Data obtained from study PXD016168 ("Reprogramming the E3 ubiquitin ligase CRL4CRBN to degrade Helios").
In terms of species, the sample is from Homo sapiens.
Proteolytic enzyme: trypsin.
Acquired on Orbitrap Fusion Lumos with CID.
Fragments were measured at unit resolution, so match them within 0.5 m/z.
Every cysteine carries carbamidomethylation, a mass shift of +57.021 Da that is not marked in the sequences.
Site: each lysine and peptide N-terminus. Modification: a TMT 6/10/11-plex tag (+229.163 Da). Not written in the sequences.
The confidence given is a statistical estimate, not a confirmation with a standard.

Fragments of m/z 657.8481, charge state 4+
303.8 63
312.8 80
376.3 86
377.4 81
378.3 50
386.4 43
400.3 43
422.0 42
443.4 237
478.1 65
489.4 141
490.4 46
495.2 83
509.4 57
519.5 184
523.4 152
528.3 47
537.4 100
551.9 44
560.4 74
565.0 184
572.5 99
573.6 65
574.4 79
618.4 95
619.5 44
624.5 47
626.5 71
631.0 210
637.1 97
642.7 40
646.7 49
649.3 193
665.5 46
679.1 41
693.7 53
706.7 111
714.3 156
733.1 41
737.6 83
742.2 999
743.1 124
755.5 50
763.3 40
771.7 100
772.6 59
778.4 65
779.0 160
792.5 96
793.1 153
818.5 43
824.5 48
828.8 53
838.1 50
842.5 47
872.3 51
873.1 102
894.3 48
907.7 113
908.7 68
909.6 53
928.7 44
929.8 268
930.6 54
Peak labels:
y1: 376.3
y2: 489.4
y3: 618.4
y4: 755.5
y5: 842.5
y8 2+: 572.5
y9 2+: 637.1
y11 2+: 742.2
y11 3+: 495.2
y12 2+: 792.5
y14 2+: 929.8
b2: 400.3
b3: 537.4
b4: 624.5
b4 2+: 312.8
b6 2+: 443.4
b7 2+: 523.4
b10 2+: 679.1
b17 3+: 714.3
y5-H2O: 824.5
a3: 509.4
y2 iso1: 490.4
y3 iso1: 619.5
Leading candidate: VAHSFNCTPIEGMLSHQ(deam)LK
Estimated probability: 98%
Precursor mass error: +1.0 ppm
Backbone bonds with an ion: 14 of 18
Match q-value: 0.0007
Protein's organism: Homo sapiens
Residues whose order the peaks leave open: V1-A2, P9-I10, G12-L14